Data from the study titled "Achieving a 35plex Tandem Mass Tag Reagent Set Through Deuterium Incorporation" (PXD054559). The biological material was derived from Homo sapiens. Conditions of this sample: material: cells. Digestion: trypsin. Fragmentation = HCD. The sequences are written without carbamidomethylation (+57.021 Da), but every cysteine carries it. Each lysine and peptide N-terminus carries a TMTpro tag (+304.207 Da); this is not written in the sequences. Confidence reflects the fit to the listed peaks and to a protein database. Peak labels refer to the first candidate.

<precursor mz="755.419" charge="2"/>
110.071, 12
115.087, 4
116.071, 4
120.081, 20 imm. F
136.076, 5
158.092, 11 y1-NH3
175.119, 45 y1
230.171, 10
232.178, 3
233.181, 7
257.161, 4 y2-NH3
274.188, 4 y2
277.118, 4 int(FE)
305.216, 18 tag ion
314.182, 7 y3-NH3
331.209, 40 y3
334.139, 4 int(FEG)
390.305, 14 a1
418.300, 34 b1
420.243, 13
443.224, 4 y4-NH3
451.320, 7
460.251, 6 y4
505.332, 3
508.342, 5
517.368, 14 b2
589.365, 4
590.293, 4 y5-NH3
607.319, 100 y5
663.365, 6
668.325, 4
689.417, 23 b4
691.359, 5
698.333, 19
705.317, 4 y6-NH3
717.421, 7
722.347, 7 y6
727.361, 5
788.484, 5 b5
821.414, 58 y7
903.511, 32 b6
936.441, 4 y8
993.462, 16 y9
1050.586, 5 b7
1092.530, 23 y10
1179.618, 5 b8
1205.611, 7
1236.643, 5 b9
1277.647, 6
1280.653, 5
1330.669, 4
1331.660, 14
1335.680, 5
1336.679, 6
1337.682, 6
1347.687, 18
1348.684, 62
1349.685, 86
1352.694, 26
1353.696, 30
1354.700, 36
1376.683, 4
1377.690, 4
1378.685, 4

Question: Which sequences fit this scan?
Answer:
1. LVGDVDFEGVR (0.99)

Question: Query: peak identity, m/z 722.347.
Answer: The signal at m/z 722.347 corresponds to y6, namely the last 6 residues (DFEGVR), charge 1+.